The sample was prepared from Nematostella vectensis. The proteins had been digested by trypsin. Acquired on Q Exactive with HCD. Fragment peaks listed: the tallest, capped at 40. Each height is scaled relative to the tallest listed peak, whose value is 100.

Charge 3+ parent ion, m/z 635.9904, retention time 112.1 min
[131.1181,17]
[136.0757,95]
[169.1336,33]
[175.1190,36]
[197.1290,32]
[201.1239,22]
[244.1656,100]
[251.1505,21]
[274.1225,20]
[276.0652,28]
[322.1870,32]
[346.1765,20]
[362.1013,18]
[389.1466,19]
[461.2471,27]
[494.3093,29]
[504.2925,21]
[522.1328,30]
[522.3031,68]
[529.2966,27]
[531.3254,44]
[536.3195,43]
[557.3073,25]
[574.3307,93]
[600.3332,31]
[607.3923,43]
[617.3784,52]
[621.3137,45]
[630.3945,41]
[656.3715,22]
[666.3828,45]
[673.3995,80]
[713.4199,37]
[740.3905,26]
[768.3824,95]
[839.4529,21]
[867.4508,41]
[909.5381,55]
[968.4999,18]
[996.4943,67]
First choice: LSYMAYYNNLVLK[+43.0058]DR (low, 40%) or other (low, 60%)
Observed mass: 1904.949 Da
Peak assignments: imm. Y at 136.0757; y1 at 175.1190; b2 at 201.1239; b3-H2O at 346.1765; y3 at 461.2471; y4-NH3 at 557.3073; y4 at 574.3307; y5-NH3 at 656.3715; y5 at 673.3995